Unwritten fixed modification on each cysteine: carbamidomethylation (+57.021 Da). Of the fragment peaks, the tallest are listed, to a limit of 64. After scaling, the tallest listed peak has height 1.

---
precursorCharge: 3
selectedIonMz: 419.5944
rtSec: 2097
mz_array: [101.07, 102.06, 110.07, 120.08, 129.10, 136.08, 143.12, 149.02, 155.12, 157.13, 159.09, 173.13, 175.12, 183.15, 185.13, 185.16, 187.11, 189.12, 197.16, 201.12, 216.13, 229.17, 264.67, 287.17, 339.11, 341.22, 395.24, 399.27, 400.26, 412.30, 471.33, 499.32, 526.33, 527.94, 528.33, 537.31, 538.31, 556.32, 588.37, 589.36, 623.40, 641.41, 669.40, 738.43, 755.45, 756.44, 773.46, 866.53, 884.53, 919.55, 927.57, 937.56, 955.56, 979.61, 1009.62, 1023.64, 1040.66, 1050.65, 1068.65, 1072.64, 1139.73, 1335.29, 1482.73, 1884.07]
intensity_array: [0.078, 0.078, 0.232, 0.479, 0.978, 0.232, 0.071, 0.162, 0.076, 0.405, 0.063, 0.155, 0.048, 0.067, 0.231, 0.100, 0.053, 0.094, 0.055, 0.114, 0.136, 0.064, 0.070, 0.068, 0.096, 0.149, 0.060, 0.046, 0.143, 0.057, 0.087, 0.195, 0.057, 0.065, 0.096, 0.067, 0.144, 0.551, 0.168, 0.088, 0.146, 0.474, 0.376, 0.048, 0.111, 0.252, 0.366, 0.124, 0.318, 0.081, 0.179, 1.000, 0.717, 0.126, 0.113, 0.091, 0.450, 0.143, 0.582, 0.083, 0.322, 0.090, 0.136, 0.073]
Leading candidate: AIRQSISKALVA (0.99)
Molecular formula: C55H101N17O16
Calculated monoisotopic mass: 1255.7612 Da
Mass error: +0.1 ppm
Matched intensity: 56%
Organism: Mus musculus
Residues whose order the peaks leave open: A1-I2, R3-S5, V11-A12
Assignments: y2 +VA = 189.12, y6 = 588.37, y10 = 1072.64, b2 +AI = 185.13, b5 +RQS = 556.32, b6 +I = 669.40, b7 +S = 756.44, b8 +K = 884.53, b9 +A = 955.56, b10 +L = 1068.65, b5-H2O = 538.31, b7-H2O = 738.43, b8-H2O = 866.53, b9-H2O = 937.56, b10-H2O = 1050.65, a2 = 157.13, a6 = 641.41, a9 = 927.57, a10 = 1040.66, int(SI-CO) = 173.13, int(SI) = 201.12, int(SK) = 216.13, int(SKA) = 287.17, int(ISKA) = 400.26, Imm-Q = 101.07

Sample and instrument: The material is from Mus musculus. Conditions of this sample: extract: 80% acetonitrile supernatant, HLB solid phase extraction, reduced and alkylated peptides. Proteolytic digestion was not part of the sample preparation. Note that the instrument was Q Exactive.